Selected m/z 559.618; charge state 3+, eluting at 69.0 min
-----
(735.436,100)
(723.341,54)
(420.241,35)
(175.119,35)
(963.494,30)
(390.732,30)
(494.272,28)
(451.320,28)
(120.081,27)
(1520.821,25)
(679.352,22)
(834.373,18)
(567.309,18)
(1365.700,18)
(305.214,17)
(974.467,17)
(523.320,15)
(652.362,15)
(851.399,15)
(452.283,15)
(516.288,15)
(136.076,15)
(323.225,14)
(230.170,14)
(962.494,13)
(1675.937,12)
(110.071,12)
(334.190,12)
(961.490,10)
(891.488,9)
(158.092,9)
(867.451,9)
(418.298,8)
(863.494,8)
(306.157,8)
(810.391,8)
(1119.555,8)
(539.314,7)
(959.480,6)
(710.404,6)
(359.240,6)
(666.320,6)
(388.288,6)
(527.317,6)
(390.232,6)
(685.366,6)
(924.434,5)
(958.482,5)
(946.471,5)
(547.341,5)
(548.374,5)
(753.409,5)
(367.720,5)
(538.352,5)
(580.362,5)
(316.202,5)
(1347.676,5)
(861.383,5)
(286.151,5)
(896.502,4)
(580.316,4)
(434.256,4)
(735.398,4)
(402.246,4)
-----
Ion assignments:
immonium F	120.081
immonium Y	136.076
y1-NH3	158.092
y1	175.119
y2-NH3	286.151
tag ion	305.214
y3	402.246
b1	452.283
y4	516.288
b2	523.320
b3	652.362
y5	679.352
b4-H2O	735.398
b4	753.409
y6	810.391
b5	867.451
y7	924.434
Peptide matches:
1. [+304.2071]-FAETNMYNVQR - 99%
PTMs: a TMTpro tag on the N-terminus | Share of listed intensity explained: 25% | Bonds covered: 9 of 10 | Protein: Villin-like protein (Vill, Q91YD6) | Protein's organism: Mus musculus

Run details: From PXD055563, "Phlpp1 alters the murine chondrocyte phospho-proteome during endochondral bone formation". organism=Mus musculus. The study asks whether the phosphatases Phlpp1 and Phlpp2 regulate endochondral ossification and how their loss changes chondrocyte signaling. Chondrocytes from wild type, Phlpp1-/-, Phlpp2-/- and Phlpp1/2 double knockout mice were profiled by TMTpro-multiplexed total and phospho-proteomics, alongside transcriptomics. Digest: trypsin. The peptides were measured on Orbitrap Fusion Lumos.